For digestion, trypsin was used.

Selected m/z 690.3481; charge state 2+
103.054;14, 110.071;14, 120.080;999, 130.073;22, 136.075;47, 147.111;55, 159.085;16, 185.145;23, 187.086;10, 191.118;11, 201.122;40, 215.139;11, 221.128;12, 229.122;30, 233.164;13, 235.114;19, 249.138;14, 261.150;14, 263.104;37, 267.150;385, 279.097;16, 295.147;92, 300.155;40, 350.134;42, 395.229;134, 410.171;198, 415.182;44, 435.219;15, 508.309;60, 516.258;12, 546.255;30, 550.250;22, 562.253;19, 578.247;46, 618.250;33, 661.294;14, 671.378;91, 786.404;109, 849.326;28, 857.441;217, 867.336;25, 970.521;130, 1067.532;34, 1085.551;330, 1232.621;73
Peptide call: FFDLADYLTFK (high)
PTMs: none
Theoretical neutral mass: 1378.6809 Da
Precursor mass error: +0.5 ppm
Explained intensity: 86%
Bonds covered: 9 of 10
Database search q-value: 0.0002
Annotation:
- 120.080: immonium F
- 267.150: a2
- 1085.551: y9
- 857.441: y7
- 410.171: b3
- 395.229: y3
- 970.521: y8
- 786.404: y6
- 295.147: b2
- 671.378: y5
- 1232.621: y10
- 508.309: y4
- 147.111: y1
- 136.075: immonium Y
- 415.182: internal DLAD
- 350.134: internal ADY
- 300.155: internal DLA
- 263.104: internal FD
- 1067.532: y9-18
- 279.097: internal DY
- 215.139: internal LT